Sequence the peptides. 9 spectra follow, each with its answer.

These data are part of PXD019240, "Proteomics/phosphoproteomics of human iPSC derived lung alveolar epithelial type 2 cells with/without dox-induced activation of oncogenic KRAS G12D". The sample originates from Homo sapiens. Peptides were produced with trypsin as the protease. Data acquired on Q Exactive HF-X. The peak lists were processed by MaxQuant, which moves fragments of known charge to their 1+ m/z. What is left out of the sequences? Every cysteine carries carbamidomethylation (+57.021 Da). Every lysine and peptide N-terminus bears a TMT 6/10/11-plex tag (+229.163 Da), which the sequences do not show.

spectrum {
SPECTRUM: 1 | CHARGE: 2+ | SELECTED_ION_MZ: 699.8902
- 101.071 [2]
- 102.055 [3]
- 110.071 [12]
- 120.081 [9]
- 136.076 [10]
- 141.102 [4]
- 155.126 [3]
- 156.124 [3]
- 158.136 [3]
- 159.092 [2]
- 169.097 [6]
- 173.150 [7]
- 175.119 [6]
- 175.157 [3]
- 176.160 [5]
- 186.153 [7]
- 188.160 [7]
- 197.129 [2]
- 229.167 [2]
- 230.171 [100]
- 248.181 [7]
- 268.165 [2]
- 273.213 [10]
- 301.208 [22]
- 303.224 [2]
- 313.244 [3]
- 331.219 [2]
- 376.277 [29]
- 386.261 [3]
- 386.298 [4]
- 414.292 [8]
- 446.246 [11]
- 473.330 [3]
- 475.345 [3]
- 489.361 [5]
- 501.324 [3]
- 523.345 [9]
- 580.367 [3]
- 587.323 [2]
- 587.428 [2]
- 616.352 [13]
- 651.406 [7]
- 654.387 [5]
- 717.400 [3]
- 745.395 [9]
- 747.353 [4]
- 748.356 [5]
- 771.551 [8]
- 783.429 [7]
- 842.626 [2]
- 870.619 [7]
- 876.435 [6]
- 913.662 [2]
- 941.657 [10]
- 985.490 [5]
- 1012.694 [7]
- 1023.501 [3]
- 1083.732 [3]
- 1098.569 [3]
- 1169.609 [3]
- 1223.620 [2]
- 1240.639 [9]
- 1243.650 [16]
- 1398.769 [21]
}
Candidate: AISDEMFK
Chance of being right: 99%
Next best: -
Intensity explained: 56% | Bonds covered: 7 of 7 | Species: Homo sapiens | Residues whose order the peaks leave open: none
Marked peaks: 102.055 -> imm(E), 120.081 -> imm(F), 230.171 -> cleaved tag, 273.213 -> a1, 301.208 -> b1, 376.277 -> y1, 386.298 -> a2, 414.292 -> b2, 473.330 -> a3, 501.324 -> b3, 523.345 -> y2, 616.352 -> b4, 654.387 -> y3, 717.400 -> a5, 745.395 -> b5, 783.429 -> y4, 876.435 -> b6, 985.490 -> y6, 1023.501 -> b7, 1098.569 -> y7, 1398.769 -> p

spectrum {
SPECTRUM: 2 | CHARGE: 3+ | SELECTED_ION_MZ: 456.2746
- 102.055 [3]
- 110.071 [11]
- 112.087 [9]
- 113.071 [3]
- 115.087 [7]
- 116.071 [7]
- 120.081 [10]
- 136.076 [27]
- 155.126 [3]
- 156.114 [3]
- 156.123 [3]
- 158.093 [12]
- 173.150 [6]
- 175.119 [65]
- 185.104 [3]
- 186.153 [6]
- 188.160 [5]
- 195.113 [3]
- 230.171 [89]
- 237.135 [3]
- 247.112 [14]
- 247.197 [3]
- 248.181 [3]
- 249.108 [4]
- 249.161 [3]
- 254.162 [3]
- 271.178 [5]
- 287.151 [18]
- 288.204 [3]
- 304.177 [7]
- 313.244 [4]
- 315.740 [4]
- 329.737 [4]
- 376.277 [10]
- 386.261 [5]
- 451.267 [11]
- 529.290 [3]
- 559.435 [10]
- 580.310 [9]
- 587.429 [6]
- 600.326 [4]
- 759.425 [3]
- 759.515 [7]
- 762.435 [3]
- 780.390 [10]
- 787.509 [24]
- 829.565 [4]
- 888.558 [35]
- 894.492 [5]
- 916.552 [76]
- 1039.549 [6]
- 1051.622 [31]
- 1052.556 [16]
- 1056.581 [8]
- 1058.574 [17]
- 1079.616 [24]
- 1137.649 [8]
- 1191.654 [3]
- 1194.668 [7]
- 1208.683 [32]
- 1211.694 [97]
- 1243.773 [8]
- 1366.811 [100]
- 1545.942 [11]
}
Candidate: KAEEYLR
Chance of being right: 99%
Next best: -
Intensity explained: 59% | Bonds covered: 6 of 6 | Species: Homo sapiens | Residues whose order the peaks leave open: none
Marked peaks: 102.055 -> imm(E), 112.087 -> imm(R-NH3), 136.076 -> imm(Y), 158.093 -> y1-NH3, 175.119 -> y1, 230.171 -> cleaved tag, 271.178 -> y2-NH3, 288.204 -> y2, 329.737 -> b2++, 451.267 -> y3, 559.435 -> a1, 580.310 -> y4, 587.429 -> b1, 759.515 -> a3, 780.390 -> y6, 787.509 -> b3, 888.558 -> a4, 916.552 -> b4, 1051.622 -> a5, 1079.616 -> b5, 1366.811 -> p

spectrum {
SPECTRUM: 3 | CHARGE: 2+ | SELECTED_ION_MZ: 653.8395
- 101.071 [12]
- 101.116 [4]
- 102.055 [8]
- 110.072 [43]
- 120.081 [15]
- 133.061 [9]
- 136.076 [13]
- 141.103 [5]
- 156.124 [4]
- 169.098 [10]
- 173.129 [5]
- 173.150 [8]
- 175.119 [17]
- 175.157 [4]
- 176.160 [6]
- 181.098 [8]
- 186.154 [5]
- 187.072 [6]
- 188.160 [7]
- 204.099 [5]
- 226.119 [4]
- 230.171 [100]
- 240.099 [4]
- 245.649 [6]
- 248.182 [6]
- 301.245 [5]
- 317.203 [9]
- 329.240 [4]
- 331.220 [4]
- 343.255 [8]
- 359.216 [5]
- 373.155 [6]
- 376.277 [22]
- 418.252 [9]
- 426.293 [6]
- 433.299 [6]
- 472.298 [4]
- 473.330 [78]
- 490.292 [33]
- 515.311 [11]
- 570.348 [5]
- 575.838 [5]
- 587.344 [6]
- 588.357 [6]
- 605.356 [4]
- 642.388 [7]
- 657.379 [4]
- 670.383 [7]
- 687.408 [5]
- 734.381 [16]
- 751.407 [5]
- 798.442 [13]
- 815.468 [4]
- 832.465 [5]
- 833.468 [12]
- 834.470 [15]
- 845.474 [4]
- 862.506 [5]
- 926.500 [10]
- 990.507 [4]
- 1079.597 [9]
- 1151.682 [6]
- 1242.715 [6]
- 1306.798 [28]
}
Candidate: LM[+15.9949]PM[+15.9949]QQIAN
Chance of being right: 90%
Next best: -
Intensity explained: 33% | Bonds covered: 7 of 8 | Species: Homo sapiens | Residues whose order the peaks leave open: none
Marked peaks: 101.071 -> imm(Q), 133.061 -> y1, 187.072 -> y2-NH3, 204.099 -> y2, 230.171 -> cleaved tag, 343.255 -> b1, 426.293 -> b2-CH4SO, 490.292 -> b2, 587.344 -> b3, 670.383 -> b4-CH4SO, 734.381 -> b4, 798.442 -> b5-CH4SO, 926.500 -> b6-CH4SO, 990.507 -> b6

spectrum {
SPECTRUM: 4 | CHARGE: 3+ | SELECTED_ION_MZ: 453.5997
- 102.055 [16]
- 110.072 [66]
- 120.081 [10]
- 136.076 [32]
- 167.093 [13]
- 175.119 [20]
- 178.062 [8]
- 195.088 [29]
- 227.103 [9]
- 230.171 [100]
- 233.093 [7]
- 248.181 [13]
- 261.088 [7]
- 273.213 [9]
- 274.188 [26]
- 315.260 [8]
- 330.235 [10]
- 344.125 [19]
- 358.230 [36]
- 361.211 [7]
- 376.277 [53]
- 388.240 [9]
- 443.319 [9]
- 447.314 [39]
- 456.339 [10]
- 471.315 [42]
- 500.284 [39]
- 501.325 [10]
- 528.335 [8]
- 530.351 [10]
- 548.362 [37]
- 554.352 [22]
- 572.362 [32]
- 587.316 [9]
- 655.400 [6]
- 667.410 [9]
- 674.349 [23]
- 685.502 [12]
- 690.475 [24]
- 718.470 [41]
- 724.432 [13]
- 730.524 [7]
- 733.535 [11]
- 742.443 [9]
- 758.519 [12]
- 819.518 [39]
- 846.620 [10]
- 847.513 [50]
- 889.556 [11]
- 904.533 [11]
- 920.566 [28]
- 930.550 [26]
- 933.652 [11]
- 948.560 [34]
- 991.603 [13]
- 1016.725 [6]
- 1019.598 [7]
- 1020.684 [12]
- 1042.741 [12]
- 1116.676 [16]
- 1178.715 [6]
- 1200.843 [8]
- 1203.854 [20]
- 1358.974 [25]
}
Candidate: GALTLSSPEVR
Chance of being right: 99%
Next best: -
Intensity explained: 30% | Bonds covered: 8 of 10 | Species: Homo sapiens | Residues whose order the peaks leave open: G1-A2, P8-E9
Marked peaks: 102.055 -> imm(E), 175.119 -> y1, 230.171 -> cleaved tag, 274.188 -> y2, 330.235 -> a2, 358.230 -> b2, 443.319 -> a3, 471.315 -> b3, 500.284 -> y4, 554.352 -> b4-H2O, 572.362 -> b4, 587.316 -> y5, 674.349 -> y6

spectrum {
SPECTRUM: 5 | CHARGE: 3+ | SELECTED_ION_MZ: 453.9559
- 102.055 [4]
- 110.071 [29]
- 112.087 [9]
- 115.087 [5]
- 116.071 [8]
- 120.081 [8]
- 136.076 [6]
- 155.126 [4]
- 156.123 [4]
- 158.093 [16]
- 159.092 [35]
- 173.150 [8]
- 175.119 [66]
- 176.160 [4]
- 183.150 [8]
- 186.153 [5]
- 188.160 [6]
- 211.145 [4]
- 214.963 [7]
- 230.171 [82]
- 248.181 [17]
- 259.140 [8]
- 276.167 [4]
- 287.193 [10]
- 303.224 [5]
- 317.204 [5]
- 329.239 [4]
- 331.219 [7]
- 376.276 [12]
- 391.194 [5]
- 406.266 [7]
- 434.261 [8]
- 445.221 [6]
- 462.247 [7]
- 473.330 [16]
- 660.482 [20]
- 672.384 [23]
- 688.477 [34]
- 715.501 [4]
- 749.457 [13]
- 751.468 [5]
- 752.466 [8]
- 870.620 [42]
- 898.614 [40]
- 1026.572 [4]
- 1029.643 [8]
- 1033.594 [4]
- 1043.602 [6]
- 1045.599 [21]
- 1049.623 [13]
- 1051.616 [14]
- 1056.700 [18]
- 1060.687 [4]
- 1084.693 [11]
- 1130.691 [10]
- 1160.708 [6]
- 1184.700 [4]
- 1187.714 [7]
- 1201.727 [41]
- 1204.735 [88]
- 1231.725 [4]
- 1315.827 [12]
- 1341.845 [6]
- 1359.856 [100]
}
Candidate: TKPIWTR
Chance of being right: 99%
Next best: -
Intensity explained: 54% | Bonds covered: 5 of 6 | Residues whose order the peaks leave open: P3-I4
Marked peaks: 112.087 -> imm(R-NH3), 158.093 -> y1-NH3, 159.092 -> imm(W), 175.119 -> y1, 230.171 -> cleaved tag, 259.140 -> y2-NH3, 276.167 -> y2, 303.224 -> a1, 331.219 -> b1, 445.221 -> y3-NH3, 462.247 -> y3, 660.482 -> a2, 672.384 -> y5, 688.477 -> b2, 870.620 -> a4, 898.614 -> b4, 1029.643 -> y6, 1056.700 -> a5, 1084.693 -> b5, 1359.856 -> p

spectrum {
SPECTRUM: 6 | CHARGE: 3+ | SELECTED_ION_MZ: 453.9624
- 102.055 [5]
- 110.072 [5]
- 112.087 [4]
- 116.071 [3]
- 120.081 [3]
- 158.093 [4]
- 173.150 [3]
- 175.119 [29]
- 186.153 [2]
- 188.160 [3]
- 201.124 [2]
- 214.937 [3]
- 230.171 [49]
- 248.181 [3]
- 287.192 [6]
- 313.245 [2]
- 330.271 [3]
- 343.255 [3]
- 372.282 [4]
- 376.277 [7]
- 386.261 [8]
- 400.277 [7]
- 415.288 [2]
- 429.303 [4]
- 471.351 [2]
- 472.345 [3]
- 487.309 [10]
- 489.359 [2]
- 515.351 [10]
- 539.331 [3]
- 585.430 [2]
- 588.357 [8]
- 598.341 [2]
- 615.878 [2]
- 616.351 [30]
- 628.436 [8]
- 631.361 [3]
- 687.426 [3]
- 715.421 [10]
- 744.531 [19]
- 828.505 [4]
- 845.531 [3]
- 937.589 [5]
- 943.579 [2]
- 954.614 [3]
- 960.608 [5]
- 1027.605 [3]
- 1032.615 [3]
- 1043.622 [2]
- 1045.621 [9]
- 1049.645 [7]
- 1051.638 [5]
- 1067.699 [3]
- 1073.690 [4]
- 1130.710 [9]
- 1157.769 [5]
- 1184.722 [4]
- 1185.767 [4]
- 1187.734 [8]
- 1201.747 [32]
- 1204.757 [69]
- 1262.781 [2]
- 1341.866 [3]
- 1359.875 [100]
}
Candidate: GISEVLKR
Chance of being right: 99%
Next best: -
Intensity explained: 58% | Bonds covered: 7 of 7 | Species: Homo sapiens | Residues whose order the peaks leave open: none
Marked peaks: 102.055 -> imm(E), 112.087 -> imm(R-NH3), 158.093 -> y1-NH3, 175.119 -> y1, 230.171 -> cleaved tag, 287.192 -> b1, 372.282 -> a2, 400.277 -> b2, 487.309 -> b3, 515.351 -> y2-NH3, 588.357 -> a4, 598.341 -> b4-H2O, 616.351 -> b4, 628.436 -> y3-NH3, 687.426 -> a5, 715.421 -> b5, 744.531 -> y4, 828.505 -> b6, 943.579 -> y6-NH3, 960.608 -> y6, 1073.690 -> y7, 1157.769 -> a7, 1185.767 -> b7, 1359.875 -> p

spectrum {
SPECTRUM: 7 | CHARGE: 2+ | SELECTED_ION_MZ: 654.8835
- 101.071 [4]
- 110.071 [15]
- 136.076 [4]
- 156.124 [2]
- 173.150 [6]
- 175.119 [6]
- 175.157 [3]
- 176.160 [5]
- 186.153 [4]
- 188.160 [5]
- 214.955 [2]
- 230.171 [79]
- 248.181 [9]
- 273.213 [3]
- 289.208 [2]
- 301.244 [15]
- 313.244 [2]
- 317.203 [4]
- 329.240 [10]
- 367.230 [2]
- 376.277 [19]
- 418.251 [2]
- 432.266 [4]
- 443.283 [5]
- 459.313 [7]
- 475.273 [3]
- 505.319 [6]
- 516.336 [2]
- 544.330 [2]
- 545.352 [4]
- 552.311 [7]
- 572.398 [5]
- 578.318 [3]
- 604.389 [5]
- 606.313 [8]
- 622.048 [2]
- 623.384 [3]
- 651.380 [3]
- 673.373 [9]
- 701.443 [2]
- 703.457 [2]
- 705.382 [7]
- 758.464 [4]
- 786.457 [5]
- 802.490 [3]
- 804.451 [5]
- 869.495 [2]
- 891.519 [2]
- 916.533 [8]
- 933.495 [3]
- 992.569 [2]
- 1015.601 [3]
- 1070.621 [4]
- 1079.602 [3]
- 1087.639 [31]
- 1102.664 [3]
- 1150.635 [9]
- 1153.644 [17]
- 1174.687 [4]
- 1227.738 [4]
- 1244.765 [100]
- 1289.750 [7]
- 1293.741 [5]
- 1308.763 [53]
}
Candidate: STGMVVEK
Chance of being right: 90%
Next best: -
Intensity explained: 36% | Bonds covered: 7 of 7 | Species: Homo sapiens | Residues whose order the peaks leave open: none
Marked peaks: 230.171 -> cleaved tag, 289.208 -> a1, 317.203 -> b1, 376.277 -> y1, 418.251 -> b2, 475.273 -> b3, 505.319 -> y2, 578.318 -> a4, 604.389 -> y3, 606.313 -> b4, 703.457 -> y4, 705.382 -> b5, 804.451 -> b6, 891.519 -> y6, 933.495 -> b7, 992.569 -> y7, 1308.763 -> p

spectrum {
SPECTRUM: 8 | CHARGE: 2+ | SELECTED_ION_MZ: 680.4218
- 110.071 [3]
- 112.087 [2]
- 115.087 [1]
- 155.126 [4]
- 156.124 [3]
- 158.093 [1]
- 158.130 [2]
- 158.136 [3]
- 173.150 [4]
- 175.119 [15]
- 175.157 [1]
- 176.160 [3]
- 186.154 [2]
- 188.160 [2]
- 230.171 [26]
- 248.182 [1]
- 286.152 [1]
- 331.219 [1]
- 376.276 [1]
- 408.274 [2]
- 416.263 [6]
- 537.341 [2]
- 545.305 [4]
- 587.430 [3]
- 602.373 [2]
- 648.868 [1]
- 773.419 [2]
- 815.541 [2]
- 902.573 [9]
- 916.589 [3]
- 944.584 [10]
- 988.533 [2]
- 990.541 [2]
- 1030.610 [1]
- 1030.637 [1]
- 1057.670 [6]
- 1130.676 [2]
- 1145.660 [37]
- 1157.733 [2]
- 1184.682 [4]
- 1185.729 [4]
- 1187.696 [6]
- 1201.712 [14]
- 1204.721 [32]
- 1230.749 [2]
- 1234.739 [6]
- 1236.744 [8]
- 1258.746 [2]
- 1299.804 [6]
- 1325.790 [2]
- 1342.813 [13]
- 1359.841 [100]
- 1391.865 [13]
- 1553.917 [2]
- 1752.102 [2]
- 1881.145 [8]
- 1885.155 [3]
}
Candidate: KVEELQR
Chance of being right: 90%
Next best: -
Intensity explained: 47% | Bonds covered: 5 of 6 | Residues whose order the peaks leave open: V2-E3
Marked peaks: 112.087 -> imm(R-NH3), 158.093 -> y1-NH3, 175.119 -> y1, 230.171 -> cleaved tag, 286.152 -> y2-NH3, 416.263 -> y3, 545.305 -> y4, 587.430 -> b1, 773.419 -> y6, 815.541 -> b3, 916.589 -> a4, 944.584 -> b4, 1057.670 -> b5, 1157.733 -> a6, 1185.729 -> b6, 1359.841 -> p

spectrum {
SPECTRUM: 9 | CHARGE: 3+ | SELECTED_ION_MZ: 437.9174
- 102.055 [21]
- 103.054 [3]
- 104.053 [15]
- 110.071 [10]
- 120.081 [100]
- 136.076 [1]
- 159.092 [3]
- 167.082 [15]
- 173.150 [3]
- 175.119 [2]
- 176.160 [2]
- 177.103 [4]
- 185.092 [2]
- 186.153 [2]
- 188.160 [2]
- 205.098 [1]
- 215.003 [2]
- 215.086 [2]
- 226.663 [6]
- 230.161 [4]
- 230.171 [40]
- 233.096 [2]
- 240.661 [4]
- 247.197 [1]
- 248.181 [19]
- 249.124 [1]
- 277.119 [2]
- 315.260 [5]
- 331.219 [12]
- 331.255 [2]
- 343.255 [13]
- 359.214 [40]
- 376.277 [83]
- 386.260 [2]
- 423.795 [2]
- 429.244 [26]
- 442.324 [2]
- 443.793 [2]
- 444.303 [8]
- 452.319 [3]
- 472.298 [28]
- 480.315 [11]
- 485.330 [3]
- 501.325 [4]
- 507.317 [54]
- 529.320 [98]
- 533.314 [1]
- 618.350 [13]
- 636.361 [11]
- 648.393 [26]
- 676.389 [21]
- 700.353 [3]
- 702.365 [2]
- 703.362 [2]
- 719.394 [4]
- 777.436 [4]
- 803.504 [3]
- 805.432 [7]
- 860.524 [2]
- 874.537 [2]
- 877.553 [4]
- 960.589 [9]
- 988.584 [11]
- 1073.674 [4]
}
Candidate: ELGFEMK
Chance of being right: 99%
Next best: -
Intensity explained: 75% | Bonds covered: 6 of 6 | Species: Homo sapiens | Residues whose order the peaks leave open: none
Marked peaks: 102.055 -> imm(E), 104.053 -> imm(M), 120.081 -> imm(F), 177.103 -> int GF-CO, 205.098 -> int GF, 230.171 -> cleaved tag, 249.124 -> int FE-CO, 277.119 -> int FE, 331.219 -> a1, 359.214 -> b1, 376.277 -> y1, 444.303 -> a2, 472.298 -> b2, 501.325 -> a3, 507.317 -> y2, 529.320 -> b3, 618.350 -> y3-H2O, 636.361 -> y3, 648.393 -> a4, 676.389 -> b4, 777.436 -> a5, 805.432 -> b5